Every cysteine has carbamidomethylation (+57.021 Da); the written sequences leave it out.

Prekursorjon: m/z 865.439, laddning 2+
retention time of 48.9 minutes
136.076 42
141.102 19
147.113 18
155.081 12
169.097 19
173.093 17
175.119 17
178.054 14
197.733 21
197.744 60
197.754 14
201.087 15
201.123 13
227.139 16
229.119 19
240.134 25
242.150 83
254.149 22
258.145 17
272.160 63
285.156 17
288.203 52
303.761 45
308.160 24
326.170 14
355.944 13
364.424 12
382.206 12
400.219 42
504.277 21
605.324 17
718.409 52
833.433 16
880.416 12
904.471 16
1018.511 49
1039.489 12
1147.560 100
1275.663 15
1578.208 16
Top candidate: (pyro)-QTLEKENADLTSELR
Assignment confidence: 99%
Also possible: nothing close
Modifications: cyclisation to pyroglutamate on the N-terminus | Molecular formula: C72H120N20O29 | Intensity explained: 47% | Bonds covered: 11 of 14 | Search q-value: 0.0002 | Protein match: Myosin-11 (MYH11, A0A5F5PQB1) | Position in protein: 1234-1248 | Observed mass: 1728.863 Da | Residues the ladder does not order: Q1-L3, S12-E13
Ions assigned: {"1147.560": "y(10)", "288.203": "y(2)", "718.409": "y(6)", "1018.511": "y(9)", "400.219": "y(3)-NH3", "240.134": "int. EK-H2O", "308.160": "b(3)-H2O", "504.277": "y(4)", "229.119": "int. DL", "605.324": "y(5)", "258.145": "int. EK", "175.119": "y(1)", "904.471": "y(8)", "833.433": "y(7)", "1275.663": "y(11)", "326.170": "b(3)", "201.123": "int. DL-CO"}

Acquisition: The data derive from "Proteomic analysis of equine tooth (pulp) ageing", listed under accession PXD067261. The sample was taken from Equus caballus. Sample details: material: dental pulp of cheek tooth; extract: guanidine hydrochloride extract. Protease for the digest: trypsin. Instrument: Q Exactive HF.